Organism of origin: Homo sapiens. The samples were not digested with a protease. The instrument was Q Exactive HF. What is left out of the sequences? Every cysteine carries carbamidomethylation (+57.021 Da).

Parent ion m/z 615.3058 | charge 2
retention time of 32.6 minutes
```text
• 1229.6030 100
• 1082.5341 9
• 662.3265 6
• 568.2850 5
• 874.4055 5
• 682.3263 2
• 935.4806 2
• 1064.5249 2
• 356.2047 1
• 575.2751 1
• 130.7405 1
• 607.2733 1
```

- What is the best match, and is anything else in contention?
  1. AQRPDNPREF [99%]

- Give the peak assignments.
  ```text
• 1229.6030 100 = precursor+
• 1082.5341 9 = ?
• 662.3265 6 = y(5)+
• 568.2850 5 = b(5)+
• 874.4055 5 = y(7)+
• 682.3263 2 = b(6)+
• 935.4806 2 = b(8)+
• 1064.5249 2 = b(9)+
• 356.2047 1 = b(3)+
• 575.2751 1 = ?
• 130.7405 1 = ?
• 607.2733 1 = ?
```

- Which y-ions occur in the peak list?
  y5 and y7.